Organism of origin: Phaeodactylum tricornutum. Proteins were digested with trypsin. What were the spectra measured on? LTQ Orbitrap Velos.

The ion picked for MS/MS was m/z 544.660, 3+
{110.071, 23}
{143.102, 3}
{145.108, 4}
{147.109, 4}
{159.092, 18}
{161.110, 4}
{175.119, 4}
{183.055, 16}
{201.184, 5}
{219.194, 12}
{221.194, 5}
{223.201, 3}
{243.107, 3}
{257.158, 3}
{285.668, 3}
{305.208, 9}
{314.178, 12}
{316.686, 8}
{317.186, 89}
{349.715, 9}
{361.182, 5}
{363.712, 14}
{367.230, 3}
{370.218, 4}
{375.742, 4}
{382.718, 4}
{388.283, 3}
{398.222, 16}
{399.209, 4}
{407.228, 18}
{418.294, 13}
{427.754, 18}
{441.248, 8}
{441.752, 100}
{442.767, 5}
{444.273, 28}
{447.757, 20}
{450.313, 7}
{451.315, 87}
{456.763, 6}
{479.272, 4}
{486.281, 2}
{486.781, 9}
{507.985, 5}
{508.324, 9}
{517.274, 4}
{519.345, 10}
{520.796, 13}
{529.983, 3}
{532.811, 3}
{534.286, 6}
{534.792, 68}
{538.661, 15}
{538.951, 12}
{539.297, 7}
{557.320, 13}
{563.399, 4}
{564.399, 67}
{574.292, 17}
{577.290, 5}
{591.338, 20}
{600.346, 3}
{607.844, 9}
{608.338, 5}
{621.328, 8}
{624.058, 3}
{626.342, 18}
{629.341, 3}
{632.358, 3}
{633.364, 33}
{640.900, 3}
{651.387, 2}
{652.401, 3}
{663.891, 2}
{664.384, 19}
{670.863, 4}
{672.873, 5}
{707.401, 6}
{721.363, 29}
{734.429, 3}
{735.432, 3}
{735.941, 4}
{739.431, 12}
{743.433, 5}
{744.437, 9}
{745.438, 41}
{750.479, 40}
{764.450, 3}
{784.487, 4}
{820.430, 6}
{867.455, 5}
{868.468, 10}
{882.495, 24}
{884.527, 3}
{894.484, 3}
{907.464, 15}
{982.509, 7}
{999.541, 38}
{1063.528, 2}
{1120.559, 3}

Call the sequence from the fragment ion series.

A neutral mass of 1630.958 Da follows from the precursor at m/z 544.660 with charge 3+.

Reading the y ions from the C-terminus, with water plus a proton (19.018) as the start:
y1 451.315: +432.297 = K(+304.21)
y2 564.399: +113.084 = L/I
y3 750.479: +186.080 = W
Interval from the last y ion to the full peptide (MH+): 881.49 = residues left unassigned

b-ion series, N-terminus onward, starting at 1.007 (a proton):
b1 418.294: +417.287 = L/I with the terminal +304.21
b2 519.345: +101.051 = T
b4 745.438: +226.093 = a gap, perhaps E + P
b5 882.495: +137.057 = H
Between the last b ion and the whole peptide (MH+ - H2O): 731.46 = residues left unassigned

From these steps alone: (+304.21)-LT(226.093 Da)HWLK(+304.21). L = Leu or Ile.

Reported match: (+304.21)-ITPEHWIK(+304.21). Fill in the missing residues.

226.093: PE, 226.095 by calculation
Calculated mass 1630.966 Da; observed 1630.958 Da.

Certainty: confident, 99%
Marked peaks: b5^2 = 441.752, y1 = 451.315, b6^2 = 534.792, y2 = 564.399, b4 = 745.438, y3 = 750.479, y4^2 = 444.273, b5 = 882.495, Imm-H = 110.071, b7^2 = 591.338, Imm-W = 159.092, parent-H2O^3 = 538.661, y6^2 = 557.320, b1 = 418.294, b2 = 519.345, y7^2 = 607.844, y3^2 = 375.742, y3-NH3^2 = 367.230